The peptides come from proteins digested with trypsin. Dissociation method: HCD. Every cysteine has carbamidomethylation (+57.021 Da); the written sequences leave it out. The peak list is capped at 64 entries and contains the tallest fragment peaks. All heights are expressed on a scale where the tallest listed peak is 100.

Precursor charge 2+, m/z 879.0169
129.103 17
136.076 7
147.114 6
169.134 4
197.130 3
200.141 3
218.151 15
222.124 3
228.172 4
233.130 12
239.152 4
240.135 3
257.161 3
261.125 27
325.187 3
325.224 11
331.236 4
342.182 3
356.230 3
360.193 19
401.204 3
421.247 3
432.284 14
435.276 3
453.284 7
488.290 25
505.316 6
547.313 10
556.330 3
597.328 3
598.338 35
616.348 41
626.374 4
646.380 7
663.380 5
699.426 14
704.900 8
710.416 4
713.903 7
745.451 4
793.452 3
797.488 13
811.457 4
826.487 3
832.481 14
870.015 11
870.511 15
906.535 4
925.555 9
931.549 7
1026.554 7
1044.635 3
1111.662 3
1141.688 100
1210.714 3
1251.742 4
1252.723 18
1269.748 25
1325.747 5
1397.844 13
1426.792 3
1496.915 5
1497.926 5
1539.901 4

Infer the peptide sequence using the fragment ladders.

For the precursor at m/z 879.0169 in charge state 2+, the neutral mass is 1756.019 Da.

y ladder (C-terminus first), start = water + proton (19.018):
y1 147.114: +128.096 = K
y2 218.151: +71.037 = A
y3 331.236: +113.085 = L/I
y4 432.284: +101.048 = T
y5 547.313: +115.029 = D
y6 646.380: +99.067 = V
y7 745.451: +99.071 = V
y8 832.481: +87.030 = S
y9 931.549: +99.068 = V
y10 1044.635: +113.086 = L/I
y11 1141.688: +97.053 = P
y12 1269.748: +128.060 = Q
y13 1397.844: +128.096 = K
y14 1496.915: +99.071 = V
From the last y ion to the intact peptide (MH+): 260.11 = maybe L/I + M(+15.99), or P + Y; order not shown

b series, N-terminal end first, starting from the mass of a proton (1.007):
b2 261.125: +260.118 = maybe L/I + M(+15.99), or P + Y; order not shown
b3 360.193: +99.068 = V
b4 488.290: +128.097 = K
b5 616.348: +128.058 = Q
b7 826.487: +210.139 = maybe L/I + P; order not shown
b8 925.555: +99.068 = V
b10 1111.662: +186.107 = maybe S + V; order not shown
b12 1325.747: +214.085 = maybe D + V; order not shown
b13 1426.792: +101.045 = T
Subtract the last b ion from the whole peptide (MH+, less water): 312.22 = a gap of unknown composition

Result: <gap 260.118>VKQPLVSVVDTLAK, incomplete where a mass is shown. Each L may be isoleucine.

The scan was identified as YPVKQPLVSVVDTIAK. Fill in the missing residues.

260.118 Da is YP, whose residues add up to 260.116.
The whole peptide comes to 1756.013 Da, against 1756.019 measured.

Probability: 99%
Explained peaks: {"129.10": "y1-H2O", "136.08": "imm(Y)", "147.11": "y1", "169.13": "internal PV-CO", "197.13": "internal PV", "200.14": "y2-H2O", "218.15": "y2", "228.17": "internal VK", "233.13": "a2", "257.16": "internal KQ", "261.13": "b2", "325.22": "internal PVK", "331.24": "y3", "342.18": "b3-H2O", "356.23": "internal VKQ", "360.19": "b3", "401.20": "internal SVVD", "432.28": "y4", "453.28": "internal PVKQ", "488.29": "b4", "547.31": "y5", "556.33": "b10²⁺", "598.34": "b5-H2O", "616.35": "b5", "626.37": "y12-H2O²⁺", "646.38": "y6", "663.38": "b12²⁺", "699.43": "y13²⁺", "704.90": "b13-H2O²⁺", "713.90": "b13²⁺", "745.45": "y7", "797.49": "y15²⁺", "826.49": "b7", "832.48": "y8", "870.02": "precursor-H2O²⁺", "870.51": "precursor-NH3²⁺", "925.56": "b8", "931.55": "y9", "1044.64": "y10", "1111.66": "b10", "1141.69": "y11", "1251.74": "y12-H2O", "1252.72": "y12-NH3", "1269.75": "y12", "1325.75": "b12", "1397.84": "y13", "1426.79": "b13", "1496.92": "y14", "1497.93": "y14 iso1"}